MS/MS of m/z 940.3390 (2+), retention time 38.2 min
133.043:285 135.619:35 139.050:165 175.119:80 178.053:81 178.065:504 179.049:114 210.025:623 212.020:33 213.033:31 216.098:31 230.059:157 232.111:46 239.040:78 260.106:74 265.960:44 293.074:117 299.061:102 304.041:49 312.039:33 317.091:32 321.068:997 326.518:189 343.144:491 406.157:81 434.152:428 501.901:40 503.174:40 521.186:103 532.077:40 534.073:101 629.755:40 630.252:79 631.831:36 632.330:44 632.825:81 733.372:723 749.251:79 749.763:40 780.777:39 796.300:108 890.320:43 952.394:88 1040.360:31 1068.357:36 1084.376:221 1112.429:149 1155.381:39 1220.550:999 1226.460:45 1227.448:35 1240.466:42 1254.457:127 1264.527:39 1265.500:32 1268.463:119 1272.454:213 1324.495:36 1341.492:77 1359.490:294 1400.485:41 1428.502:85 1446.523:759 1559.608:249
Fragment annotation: 796.300 (y7), 952.394 (y8), 1112.429 (y9), 1272.454 (y10), 1359.490 (y11), 1446.523 (y12), 1559.608 (y13), 321.068 (b2), 434.152 (b3), 521.186 (b4), 1084.376 (b8), 1268.463 (b10), 1428.502 (b11), 1254.457 (y10-H2O), 1341.492 (y11-H2O), 503.174 (b4-H2O), 133.043 (a1), 293.074 (a2), 406.157 (a3), 1240.466 (a10), 232.111 (internal C[+57.0215]V-CO), 260.106 (internal C[+57.0215]V)
Hits:
#1 C[+57.0215]C[+57.0215]ISSC[+57.0215]C[+57.0215]RPSC[+57.0215]C[+57.0215]VSS - 99%
Modified residues: carbamidomethylation on C1, carbamidomethylation on C2, carbamidomethylation on C6, carbamidomethylation on C7, carbamidomethylation on C11 and carbamidomethylation on C12 | Formula: C67H114N24O27S6 | Theoretical neutral mass: 1878.6610 Da | Cleavages seen: 9 of 14 | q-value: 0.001 | Termini: one end was not made by the enzyme | Residues the ladder does not order: P9-S10, C12-S15

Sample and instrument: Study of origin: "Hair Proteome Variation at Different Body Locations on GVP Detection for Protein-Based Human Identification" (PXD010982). Origin (species): Homo sapiens. Recorded for this sample: material: hair. The protease here was trypsin. The peptide ions were fragmented by HCD; the mass spectrometer was Q Exactive.